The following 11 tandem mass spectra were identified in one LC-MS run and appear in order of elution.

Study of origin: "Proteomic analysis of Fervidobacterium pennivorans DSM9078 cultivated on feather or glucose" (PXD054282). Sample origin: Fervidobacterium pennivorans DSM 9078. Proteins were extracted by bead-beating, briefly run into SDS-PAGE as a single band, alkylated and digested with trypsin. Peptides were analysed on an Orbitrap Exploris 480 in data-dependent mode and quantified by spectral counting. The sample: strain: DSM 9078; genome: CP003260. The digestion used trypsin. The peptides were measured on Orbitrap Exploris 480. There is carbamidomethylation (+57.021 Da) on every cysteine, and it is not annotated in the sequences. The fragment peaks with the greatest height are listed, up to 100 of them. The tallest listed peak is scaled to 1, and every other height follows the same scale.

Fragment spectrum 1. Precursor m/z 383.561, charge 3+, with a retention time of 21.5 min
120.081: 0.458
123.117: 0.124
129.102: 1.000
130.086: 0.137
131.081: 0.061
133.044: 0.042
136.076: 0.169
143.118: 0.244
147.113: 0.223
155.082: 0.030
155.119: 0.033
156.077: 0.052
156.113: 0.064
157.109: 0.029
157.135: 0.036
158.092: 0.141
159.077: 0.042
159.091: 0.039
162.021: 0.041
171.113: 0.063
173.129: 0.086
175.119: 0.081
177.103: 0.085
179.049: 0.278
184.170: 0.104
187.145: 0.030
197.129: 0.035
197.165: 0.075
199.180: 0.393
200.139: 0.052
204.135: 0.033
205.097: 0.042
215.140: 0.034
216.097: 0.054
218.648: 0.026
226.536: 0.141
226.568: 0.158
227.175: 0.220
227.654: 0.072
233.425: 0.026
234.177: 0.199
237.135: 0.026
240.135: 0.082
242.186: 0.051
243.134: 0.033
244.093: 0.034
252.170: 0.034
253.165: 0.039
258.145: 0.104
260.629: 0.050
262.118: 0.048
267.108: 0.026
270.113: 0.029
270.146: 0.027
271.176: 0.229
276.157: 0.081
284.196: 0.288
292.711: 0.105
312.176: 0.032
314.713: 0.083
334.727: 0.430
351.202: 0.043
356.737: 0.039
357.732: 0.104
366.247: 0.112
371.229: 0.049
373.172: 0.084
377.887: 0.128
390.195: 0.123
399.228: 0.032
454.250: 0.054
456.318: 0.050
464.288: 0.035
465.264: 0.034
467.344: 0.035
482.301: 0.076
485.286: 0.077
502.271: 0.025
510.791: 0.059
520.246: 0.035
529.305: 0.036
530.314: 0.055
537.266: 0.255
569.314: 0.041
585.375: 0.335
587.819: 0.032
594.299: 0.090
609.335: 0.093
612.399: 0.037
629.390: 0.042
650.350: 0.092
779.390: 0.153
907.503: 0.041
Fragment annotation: 147.113: y1, 276.157: y2, 390.195: y3, 537.266: y4, 650.350: y5, 779.390: y6, 907.503: y7, 454.250: y7 2+, 510.791: y8 2+, 242.186: b2, 612.399: b5, 129.102: y1-H2O, 130.086: y1-NH3, 258.145: y2-H2O, 373.172: y3-NH3, 520.246: y4-NH3, 502.271: y8-NH3 2+, 482.301: b4-NH3, 377.887: prec-NH3 3+, 371.229: int(LKE), 120.081: immonium F
Match: KLKEIFNEK
Confidence in the match: 99%
Modifications: none
Monoisotopic mass: 1147.6601 Da
Backbone bonds with an ion: 8 of 8
From protein: tRNA(Ile)-lysidine synthase (tilS, H9UAJ6)
Stretches of unproven order: none

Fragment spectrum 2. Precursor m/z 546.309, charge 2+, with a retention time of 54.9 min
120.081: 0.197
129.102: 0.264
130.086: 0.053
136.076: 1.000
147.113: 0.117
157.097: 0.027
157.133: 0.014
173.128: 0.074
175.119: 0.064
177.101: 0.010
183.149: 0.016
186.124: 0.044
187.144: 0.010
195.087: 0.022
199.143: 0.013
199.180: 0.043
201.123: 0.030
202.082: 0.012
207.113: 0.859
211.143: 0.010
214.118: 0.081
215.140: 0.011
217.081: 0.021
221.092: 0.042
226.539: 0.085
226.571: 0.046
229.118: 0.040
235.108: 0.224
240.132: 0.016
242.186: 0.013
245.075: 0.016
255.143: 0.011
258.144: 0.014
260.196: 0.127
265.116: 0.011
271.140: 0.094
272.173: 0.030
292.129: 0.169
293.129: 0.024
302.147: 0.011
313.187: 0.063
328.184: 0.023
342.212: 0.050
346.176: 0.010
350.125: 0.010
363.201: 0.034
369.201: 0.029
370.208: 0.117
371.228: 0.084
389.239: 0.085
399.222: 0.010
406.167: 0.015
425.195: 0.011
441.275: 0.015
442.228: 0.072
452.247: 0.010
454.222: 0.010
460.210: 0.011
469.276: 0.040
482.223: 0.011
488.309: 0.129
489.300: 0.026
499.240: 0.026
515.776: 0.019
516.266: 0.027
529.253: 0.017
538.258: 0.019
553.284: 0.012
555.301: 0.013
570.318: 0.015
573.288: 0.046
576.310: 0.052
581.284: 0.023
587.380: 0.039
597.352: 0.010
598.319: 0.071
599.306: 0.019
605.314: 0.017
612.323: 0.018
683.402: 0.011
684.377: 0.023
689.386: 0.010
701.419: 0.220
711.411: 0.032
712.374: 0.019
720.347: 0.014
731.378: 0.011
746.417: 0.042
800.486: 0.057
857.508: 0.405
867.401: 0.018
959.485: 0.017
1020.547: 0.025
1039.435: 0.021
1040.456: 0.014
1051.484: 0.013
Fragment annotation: 147.113: y1, 260.196: y2, 389.239: y3, 488.309: y4, 587.380: y5, 701.419: y6, 800.486: y7, 857.508: y8, 235.108: b2, 292.129: b3, 129.102: y1-H2O, 130.086: y1-NH3, 242.186: y2-H2O, 371.228: y3-H2O, 683.402: y6-H2O, 342.212: y6-H2O 2+, 207.113: a2, 157.097: int(GV), 186.124: int(VN-CO), 199.143: int(VV), 201.123: int(VE-CO), 214.118: int(VN), 221.092: int(YG), 229.118: int(VE), 271.140: int(GVN), 313.187: int(VNV), 328.184: int(VVE), 370.208: int(GVNV), 442.228: int(NVVE), 136.076: immonium Y
Match: AYGVNVVEIK
Confidence in the match: 99%
Modifications: none
Monoisotopic mass: 1090.6023 Da
Backbone bonds with an ion: 8 of 9
From protein: Serine-pyruvate aminotransferase/archaeal aspartate aminotransferase (Ferpe_0342, H9UAE0)
Stretches of unproven order: A1-Y2

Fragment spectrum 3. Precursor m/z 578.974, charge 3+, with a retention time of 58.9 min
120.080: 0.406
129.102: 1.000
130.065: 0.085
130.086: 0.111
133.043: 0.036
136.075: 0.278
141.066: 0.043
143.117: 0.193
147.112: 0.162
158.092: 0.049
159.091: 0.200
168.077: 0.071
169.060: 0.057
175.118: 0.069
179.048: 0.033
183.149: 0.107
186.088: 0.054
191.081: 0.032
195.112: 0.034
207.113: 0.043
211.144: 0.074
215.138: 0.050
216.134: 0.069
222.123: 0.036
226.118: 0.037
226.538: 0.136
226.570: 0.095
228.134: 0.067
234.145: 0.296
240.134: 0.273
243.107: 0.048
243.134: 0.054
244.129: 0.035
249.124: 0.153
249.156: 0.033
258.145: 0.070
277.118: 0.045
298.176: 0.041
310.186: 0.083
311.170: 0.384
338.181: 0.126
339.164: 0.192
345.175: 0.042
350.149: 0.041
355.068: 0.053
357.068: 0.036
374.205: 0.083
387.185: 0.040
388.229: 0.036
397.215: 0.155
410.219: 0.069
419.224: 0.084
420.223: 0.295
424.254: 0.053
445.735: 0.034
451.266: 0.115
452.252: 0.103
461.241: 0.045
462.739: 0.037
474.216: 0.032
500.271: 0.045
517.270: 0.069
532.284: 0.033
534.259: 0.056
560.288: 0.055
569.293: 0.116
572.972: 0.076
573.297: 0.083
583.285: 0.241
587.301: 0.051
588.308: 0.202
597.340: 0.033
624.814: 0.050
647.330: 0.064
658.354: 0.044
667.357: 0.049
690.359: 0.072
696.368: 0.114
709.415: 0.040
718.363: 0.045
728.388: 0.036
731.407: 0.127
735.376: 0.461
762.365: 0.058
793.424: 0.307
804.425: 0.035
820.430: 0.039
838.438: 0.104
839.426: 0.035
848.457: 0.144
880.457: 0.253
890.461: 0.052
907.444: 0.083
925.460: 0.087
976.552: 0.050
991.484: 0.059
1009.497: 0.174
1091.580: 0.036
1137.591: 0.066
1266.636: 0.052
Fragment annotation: 147.112: y1, 234.145: y2, 420.223: y3, 583.285: y4, 696.368: y5, 793.424: y6, 397.215: y6 2+, 880.457: y7, 1009.497: y8, 1137.591: y9, 569.293: y9 2+, 1266.636: y10, 690.359: y11 2+, 186.088: b2, 243.107: b3, 658.354: b12 2+, 129.102: y1-H2O, 130.086: y1-NH3, 216.134: y2-H2O, 991.484: y8-H2O, 560.288: y9-H2O 2+, 624.814: y10-H2O 2+, 168.077: b2-H2O, 169.060: b2-NH3, 338.181: b4-H2O, 339.164: b4-NH3, 451.266: b5-H2O, 452.252: b5-NH3, 838.438: b8-NH3, 419.224: b8-H2O 2+, 925.460: b9-NH3, 462.739: b9-H2O 2+, 158.092: a2, 572.972: prec-H2O 3+, 573.297: prec-NH3 3+, 183.149: int(PL-CO), 211.144: int(PL), 215.138: int(IE-CO), 228.134: int(GGI), 240.134: int(EK-H2O), 243.134: int(IE), 258.145: int(EK), 298.176: int(SPL), 345.175: int(KES), 350.149: int(YW), 374.205: int(PLY), 387.185: int(EKE), 461.241: int(SPLY), 474.216: int(EKES), 500.271: int(IEKE), 136.075: immonium Y, 159.091: immonium W
Match: QGGIIEKESPLYWSK
Confidence in the match: 99%
Modifications: none
Monoisotopic mass: 1733.8988 Da
Backbone bonds with an ion: 13 of 14
From protein: Large ribosomal subunit protein uL24 (rplX, H9UD86)
Stretches of unproven order: Q1-G2

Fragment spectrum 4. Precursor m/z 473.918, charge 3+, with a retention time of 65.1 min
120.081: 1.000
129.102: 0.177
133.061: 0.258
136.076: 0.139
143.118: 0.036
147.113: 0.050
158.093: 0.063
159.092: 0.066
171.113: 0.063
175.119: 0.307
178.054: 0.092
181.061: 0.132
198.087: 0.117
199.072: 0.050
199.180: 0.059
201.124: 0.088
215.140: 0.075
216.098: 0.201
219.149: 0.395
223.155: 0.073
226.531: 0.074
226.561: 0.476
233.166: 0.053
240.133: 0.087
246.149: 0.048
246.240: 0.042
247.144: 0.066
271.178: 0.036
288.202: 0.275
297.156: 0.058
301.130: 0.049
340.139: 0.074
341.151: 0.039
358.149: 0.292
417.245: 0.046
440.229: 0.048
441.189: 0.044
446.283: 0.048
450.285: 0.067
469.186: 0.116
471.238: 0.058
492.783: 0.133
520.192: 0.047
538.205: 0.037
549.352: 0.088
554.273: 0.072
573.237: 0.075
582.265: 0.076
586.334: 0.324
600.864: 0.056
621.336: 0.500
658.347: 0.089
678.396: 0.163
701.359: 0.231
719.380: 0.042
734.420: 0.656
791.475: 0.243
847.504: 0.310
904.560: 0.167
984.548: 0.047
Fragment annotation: 175.119: y1, 288.202: y2, 417.245: y3, 621.336: y5, 734.420: y6, 847.504: y7, 492.783: y8 2+, 216.098: b2, 573.237: b5, 158.093: y1-NH3, 271.178: y2-NH3, 658.347: y11-NH3 2+, 198.087: b2-H2O, 199.072: b2-NH3, 301.130: int(YH), 358.149: int(GYH), 471.238: int(GYHI), 120.081: immonium F, 136.076: immonium Y
Match: SQGYHILFGELR
Confidence in the match: 99%
Modifications: none
Monoisotopic mass: 1418.7306 Da
Backbone bonds with an ion: 8 of 11
From protein: Fervidolysin (fls, Q93LQ6)
Stretches of unproven order: S1-Q2, G3-Y4, F8-G9

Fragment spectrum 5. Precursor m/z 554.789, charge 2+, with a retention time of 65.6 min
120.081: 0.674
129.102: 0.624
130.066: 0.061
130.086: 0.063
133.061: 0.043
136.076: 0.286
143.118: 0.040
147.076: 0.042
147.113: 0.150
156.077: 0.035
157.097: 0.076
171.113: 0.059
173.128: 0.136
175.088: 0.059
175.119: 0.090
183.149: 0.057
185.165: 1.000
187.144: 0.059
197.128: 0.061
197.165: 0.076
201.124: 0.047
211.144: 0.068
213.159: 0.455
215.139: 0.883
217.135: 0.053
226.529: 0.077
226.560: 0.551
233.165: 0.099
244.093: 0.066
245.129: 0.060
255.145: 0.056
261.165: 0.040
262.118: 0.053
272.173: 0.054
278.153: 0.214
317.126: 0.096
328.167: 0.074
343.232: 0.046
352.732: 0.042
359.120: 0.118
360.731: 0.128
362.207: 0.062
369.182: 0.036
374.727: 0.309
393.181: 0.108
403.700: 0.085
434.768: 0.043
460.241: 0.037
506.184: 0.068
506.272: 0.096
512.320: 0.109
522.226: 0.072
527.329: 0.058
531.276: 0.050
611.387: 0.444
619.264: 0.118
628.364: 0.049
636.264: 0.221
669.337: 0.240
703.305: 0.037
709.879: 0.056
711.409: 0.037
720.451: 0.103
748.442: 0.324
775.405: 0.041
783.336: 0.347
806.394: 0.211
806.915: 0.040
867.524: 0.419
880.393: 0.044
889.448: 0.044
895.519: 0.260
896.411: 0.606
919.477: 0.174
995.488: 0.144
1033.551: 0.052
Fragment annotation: 147.113: y1, 278.153: y2, 393.181: y3, 522.226: y4, 636.264: y5, 783.336: y6, 896.411: y7, 995.488: y8, 213.159: b2, 129.102: y1-H2O, 130.086: y1-NH3, 185.165: a2, 359.120: int(NED), 120.081: immonium F
Match: IVLFNEDMK
Confidence in the match: 99%
Modifications: none
Monoisotopic mass: 1107.5634 Da
Backbone bonds with an ion: 8 of 8
From protein: O-methyltransferase (Ferpe_2040, H9UEZ4)
Stretches of unproven order: none
Probably co-isolated: KLGVETIIHYSFPR, 3+, precursor 553.98. Ions: 175.119: y1, 272.173: y2, 506.272: y4, 628.364: b6, 669.337: y5, 806.394: y6, 919.477: y7

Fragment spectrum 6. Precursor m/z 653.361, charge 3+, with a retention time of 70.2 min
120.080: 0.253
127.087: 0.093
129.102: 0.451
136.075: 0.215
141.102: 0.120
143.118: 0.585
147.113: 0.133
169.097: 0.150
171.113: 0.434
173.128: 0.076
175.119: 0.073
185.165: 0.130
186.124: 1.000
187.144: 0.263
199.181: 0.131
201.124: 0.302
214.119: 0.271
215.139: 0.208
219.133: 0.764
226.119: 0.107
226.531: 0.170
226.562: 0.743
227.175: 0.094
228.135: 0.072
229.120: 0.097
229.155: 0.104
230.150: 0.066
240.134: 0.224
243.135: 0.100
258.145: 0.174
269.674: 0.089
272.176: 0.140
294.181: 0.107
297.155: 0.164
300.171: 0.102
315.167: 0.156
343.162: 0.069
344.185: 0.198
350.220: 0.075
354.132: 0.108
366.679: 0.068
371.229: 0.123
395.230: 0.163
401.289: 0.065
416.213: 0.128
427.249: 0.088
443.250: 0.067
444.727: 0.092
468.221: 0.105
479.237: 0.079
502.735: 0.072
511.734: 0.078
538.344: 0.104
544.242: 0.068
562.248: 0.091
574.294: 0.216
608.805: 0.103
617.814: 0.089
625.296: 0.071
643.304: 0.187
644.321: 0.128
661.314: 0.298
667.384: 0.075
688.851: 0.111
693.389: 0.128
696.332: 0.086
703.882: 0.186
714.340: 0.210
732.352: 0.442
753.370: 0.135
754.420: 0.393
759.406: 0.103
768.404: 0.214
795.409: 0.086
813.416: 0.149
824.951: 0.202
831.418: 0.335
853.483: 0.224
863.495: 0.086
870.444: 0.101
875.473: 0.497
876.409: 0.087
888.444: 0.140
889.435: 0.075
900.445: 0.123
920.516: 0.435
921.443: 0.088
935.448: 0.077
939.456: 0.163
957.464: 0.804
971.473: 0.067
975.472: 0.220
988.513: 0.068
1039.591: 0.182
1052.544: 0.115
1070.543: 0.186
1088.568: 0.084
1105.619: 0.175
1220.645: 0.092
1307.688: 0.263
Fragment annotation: 175.119: y1, 401.289: y3, 538.344: y4, 269.674: y4 2+, 667.384: y5, 754.420: y6, 853.483: y7, 427.249: y7 2+, 1039.591: y9, 229.120: b2, 343.162: b3, 988.513: b9-H2O, 1088.568: b10-NH3, 201.124: a2, 315.167: a3, 120.080: immonium F
Match: IDNFKTTVSVVSEHILR
Confidence in the match: 90%
Modifications: none
Monoisotopic mass: 1957.0633 Da
Backbone bonds with an ion: 9 of 16
From protein: Tyrosine--tRNA ligase (tyrS, H9UEM8)
Stretches of unproven order: I1-D2, F4-V8, S9-V10

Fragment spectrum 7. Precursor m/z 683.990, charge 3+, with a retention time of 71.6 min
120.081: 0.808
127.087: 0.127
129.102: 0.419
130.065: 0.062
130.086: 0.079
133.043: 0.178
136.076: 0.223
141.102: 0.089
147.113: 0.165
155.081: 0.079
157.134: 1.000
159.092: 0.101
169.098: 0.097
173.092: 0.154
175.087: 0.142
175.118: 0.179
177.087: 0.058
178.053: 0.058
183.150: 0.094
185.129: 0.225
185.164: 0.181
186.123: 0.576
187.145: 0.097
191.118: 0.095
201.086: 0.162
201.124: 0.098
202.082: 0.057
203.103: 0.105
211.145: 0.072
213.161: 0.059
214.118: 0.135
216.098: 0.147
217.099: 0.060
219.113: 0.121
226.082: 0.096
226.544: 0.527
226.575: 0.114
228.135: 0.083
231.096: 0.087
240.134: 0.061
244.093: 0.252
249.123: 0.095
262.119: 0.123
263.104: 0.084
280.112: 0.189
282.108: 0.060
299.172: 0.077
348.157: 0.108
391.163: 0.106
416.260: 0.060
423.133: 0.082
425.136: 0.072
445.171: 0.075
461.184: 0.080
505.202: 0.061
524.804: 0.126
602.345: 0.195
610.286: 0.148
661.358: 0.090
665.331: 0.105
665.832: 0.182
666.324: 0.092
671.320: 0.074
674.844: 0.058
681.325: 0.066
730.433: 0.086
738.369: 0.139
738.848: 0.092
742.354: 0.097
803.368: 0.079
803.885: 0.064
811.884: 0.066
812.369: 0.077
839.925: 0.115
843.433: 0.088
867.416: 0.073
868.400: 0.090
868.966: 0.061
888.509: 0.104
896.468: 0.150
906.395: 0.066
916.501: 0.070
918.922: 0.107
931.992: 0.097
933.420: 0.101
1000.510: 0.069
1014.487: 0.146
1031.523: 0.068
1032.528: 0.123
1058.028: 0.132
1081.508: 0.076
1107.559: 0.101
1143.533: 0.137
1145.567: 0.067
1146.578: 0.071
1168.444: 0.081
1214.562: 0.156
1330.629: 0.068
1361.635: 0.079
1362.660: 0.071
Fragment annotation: 147.113: y1, 610.286: y5, 738.369: y6, 867.416: y7, 1014.487: y8, 1143.533: y9, 1214.562: y10, 1361.635: y11, 681.325: y11 2+, 811.884: y13 2+, 933.420: y15 2+, 185.129: b2, 299.172: b3, 129.102: y1-H2O, 130.086: y1-NH3, 803.368: y13-NH3 2+, 671.320: b6-H2O, 157.134: a2, 348.157: int(FAE), 391.163: int(NEF), 505.202: int(NEFN), 120.081: immonium F, 136.076: immonium Y
Match: AINEFNFAEFEKGNYEK
Confidence in the match: 99%
Modifications: none
Monoisotopic mass: 2048.9480 Da
Backbone bonds with an ion: 11 of 16
From protein: Alpha-1,4 glucan phosphorylase (Ferpe_1806, H9UEB6)
Stretches of unproven order: A1-I2, F5-N6, G13-E16

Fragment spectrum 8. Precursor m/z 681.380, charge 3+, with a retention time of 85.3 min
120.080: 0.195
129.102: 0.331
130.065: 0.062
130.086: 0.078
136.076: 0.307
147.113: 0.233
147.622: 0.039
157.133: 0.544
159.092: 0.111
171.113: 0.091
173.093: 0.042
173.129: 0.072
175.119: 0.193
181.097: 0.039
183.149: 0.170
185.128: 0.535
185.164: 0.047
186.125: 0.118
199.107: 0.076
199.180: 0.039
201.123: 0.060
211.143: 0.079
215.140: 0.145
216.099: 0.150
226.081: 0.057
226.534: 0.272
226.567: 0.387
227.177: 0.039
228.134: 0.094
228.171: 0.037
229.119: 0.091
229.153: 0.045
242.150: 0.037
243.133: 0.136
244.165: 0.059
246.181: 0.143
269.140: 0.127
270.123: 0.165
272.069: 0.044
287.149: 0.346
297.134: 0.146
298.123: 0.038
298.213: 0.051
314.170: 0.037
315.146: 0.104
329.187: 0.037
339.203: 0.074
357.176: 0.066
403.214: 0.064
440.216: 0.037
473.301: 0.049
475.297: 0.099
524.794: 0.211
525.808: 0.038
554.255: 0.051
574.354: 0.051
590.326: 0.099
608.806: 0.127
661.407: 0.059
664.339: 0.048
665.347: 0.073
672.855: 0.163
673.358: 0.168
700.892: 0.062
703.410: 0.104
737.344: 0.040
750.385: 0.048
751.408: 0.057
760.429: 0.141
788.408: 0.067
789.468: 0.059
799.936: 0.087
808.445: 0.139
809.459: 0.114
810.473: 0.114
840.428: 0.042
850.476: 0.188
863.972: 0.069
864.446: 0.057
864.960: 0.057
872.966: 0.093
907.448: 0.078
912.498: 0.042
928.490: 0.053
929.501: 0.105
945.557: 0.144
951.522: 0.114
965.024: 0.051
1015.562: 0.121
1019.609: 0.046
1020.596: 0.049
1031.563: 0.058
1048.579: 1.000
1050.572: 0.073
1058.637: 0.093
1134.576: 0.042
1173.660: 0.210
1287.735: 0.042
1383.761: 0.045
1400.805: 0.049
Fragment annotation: 147.113: y1, 246.181: y2, 473.301: y4, 574.354: y5, 760.429: y6, 945.557: y8, 1058.637: y9, 1173.660: y10, 1400.805: y12, 700.892: y12 2+, 751.408: y13 2+, 808.445: y14 2+, 872.966: y15 2+, 929.501: y16 2+, 965.024: y17 2+, 185.128: b2, 298.213: b3, 129.102: y1-H2O, 130.086: y1-NH3, 228.171: y2-H2O, 229.153: y2-NH3, 1383.761: y12-NH3, 799.936: y14-NH3 2+, 863.972: y15-H2O 2+, 864.446: y15-NH3 2+, 157.133: a2, 314.170: int(ALE), 357.176: int(LEN), 159.092: immonium W
Match: LALENTNIDLGKWTNIVK
Confidence in the match: 99%
Modifications: none
Monoisotopic mass: 2041.1208 Da
Backbone bonds with an ion: 14 of 17
From protein: DUF4940 domain-containing protein (Ferpe_1365, H9UD48)
Stretches of unproven order: N7-I8, G11-K12, N15-I16

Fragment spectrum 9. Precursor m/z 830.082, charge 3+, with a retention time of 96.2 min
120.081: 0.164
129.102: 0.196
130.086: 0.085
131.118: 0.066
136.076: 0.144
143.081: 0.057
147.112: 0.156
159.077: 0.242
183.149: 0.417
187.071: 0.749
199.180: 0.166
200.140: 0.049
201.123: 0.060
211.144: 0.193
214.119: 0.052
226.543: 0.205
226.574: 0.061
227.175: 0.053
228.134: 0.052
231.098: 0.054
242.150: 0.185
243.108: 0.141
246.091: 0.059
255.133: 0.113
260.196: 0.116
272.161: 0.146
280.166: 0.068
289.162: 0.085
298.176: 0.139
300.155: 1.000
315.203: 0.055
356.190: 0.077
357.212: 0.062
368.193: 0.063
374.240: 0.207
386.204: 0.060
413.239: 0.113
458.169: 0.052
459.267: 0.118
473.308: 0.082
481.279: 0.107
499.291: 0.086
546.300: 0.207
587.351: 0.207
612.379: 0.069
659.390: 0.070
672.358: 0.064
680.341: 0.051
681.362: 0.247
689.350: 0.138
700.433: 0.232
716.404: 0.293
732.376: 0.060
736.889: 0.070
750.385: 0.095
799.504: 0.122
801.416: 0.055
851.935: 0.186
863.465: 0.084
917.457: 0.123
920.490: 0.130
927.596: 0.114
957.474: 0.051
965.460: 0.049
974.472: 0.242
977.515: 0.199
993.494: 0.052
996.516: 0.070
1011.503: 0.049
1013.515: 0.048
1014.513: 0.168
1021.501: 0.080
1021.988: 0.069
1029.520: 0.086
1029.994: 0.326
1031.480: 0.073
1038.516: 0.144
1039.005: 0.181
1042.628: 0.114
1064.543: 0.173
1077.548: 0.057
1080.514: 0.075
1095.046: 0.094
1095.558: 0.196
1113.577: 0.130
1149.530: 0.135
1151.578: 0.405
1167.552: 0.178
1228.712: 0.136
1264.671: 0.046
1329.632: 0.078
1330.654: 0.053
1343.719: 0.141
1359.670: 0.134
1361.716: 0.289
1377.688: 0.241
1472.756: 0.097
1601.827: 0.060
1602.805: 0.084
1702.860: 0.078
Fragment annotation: 147.112: y1, 260.196: y2, 374.240: y3, 473.308: y4, 587.351: y5, 700.433: y6, 799.504: y7, 927.596: y8, 1042.628: y9, 1228.712: y10, 1343.719: y11, 736.889: y12 2+, 1601.827: y13, 801.416: y13 2+, 1702.860: y14, 851.935: y14 2+, 917.457: y15 2+, 974.472: y16 2+, 1038.516: y17 2+, 1095.046: y18 2+, 1151.578: y19 2+, 187.071: b2, 300.155: b3, 413.239: b4, 129.102: y1-H2O, 130.086: y1-NH3, 357.212: y3-NH3, 965.460: y16-H2O 2+, 1029.994: y17-NH3 2+, 159.077: a2, 272.161: a3, 199.180: int(LI-CO), 200.140: int(IN-CO), 214.119: int(NV), 227.175: int(LI), 228.134: int(IN), 231.098: int(TE), 242.150: int(IQ), 243.108: int(QN), 246.091: int(NM), 356.190: int(IQN)
Match: DALIQNMTEEDWDKVINVNLK
Confidence in the match: 99%
Modifications: none
Monoisotopic mass: 2487.2315 Da
Backbone bonds with an ion: 19 of 20
From protein: Ketoreductase domain-containing protein (Ferpe_0221, H9UA29)
Stretches of unproven order: D1-A2

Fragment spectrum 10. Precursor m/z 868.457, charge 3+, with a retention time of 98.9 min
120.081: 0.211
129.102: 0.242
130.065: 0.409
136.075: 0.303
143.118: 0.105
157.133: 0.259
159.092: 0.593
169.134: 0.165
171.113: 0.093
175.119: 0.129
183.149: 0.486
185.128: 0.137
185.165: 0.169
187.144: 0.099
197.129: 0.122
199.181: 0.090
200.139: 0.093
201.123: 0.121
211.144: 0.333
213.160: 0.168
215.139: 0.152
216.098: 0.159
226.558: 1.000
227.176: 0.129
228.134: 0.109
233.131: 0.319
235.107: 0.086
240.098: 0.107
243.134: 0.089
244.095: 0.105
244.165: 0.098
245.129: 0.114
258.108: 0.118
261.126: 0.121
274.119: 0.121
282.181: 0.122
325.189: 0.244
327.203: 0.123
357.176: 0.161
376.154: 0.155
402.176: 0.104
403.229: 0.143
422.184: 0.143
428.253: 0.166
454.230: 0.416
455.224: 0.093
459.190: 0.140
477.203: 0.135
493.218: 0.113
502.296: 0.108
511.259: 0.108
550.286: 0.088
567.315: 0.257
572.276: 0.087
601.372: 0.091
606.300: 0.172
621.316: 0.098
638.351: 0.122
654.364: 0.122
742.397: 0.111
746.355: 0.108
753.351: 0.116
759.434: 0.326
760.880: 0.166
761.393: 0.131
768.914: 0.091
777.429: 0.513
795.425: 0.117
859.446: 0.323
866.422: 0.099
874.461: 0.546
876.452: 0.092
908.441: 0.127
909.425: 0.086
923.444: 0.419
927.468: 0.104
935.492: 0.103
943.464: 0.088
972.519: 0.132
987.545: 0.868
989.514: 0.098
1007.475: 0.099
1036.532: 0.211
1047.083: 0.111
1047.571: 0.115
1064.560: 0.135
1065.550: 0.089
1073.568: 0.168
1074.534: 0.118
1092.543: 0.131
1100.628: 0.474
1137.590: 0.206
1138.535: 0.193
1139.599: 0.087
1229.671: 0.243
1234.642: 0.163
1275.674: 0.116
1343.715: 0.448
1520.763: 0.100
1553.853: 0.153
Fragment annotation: 175.119: y1, 422.184: y3, 493.218: y4, 606.300: y5, 753.351: y6, 866.422: y7, 923.444: y8, 1036.532: y9, 1137.590: y10, 213.160: b2, 327.203: b3, 428.253: b4, 245.129: y2-NH3, 859.446: y8-CH4SO, 185.165: a2
Match: VINTPGANSISVAELTIGLM(ox)IACSR
Confidence in the match: 90%
Modifications: oxidation on M20
Monoisotopic mass: 2602.3459 Da
Backbone bonds with an ion: 12 of 24
From protein: Phosphoglycerate dehydrogenase-like oxidoreductase (Ferpe_0341, H9UAD9)
Stretches of unproven order: V1-I2, P5-L15, C23-S24

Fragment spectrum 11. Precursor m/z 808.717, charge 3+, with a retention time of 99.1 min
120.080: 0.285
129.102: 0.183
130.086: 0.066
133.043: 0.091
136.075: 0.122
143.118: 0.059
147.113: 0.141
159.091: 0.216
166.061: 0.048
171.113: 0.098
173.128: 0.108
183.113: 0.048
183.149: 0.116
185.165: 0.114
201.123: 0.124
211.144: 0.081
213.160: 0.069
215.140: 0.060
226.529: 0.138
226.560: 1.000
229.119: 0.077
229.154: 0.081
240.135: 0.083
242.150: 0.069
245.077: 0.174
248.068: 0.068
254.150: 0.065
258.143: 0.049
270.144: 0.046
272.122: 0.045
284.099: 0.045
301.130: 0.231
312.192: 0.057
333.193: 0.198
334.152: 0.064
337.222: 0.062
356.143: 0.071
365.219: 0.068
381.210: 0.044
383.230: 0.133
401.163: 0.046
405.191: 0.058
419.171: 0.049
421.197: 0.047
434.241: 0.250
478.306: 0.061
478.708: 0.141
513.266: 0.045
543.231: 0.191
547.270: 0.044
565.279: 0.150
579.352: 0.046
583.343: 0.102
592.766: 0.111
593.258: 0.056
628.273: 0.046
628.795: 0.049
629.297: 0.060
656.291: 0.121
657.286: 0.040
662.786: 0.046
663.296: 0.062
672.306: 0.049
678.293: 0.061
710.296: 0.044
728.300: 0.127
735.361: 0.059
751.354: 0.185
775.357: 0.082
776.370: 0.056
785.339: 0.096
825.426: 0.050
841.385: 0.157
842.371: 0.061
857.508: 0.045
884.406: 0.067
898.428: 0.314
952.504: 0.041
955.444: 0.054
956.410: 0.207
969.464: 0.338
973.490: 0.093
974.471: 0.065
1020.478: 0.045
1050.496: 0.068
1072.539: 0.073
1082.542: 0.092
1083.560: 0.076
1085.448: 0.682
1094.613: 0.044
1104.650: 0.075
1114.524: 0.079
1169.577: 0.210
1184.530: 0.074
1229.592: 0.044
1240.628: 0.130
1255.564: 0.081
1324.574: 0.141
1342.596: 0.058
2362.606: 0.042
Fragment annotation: 147.113: y1, 333.193: y2, 434.241: y3, 565.279: y4, 751.354: y5, 898.428: y6, 969.464: y7, 1082.542: y8, 1169.577: y9, 1240.628: y10, 301.130: b2, 728.300: b6, 841.385: b7, 421.197: b7 2+, 956.410: b8, 478.708: b8 2+, 1085.448: b9, 543.231: b9 2+, 1184.530: b10, 592.766: b10 2+, 1255.564: b11, 1342.596: b12, 129.102: y1-H2O, 130.086: y1-NH3, 547.270: y4-H2O, 710.296: b6-H2O, 356.143: b6-NH3 2+, 1324.574: b12-H2O, 662.786: b12-H2O 2+, 663.296: b12-NH3 2+, 143.118: int(VA-CO), 171.113: int(VA), 173.128: int(SL-CO), 183.113: int(SL-H2O), 201.123: int(SL), 229.119: int(LD), 240.135: int(VAS-H2O), 245.077: int(DE), 258.143: int(VAS), 405.191: int(AFW), 656.291: int(PDTNLD), 120.080: immonium F, 136.075: immonium Y, 159.091: immonium W
Match: YHPDTNLDEVASLAFWMTWK
Confidence in the match: 99%
Modifications: none
Monoisotopic mass: 2423.1256 Da
Backbone bonds with an ion: 15 of 19
From protein: Glutamate dehydrogenase (Ferpe_1357, H9UD41)
Stretches of unproven order: Y1-H2, P3-N6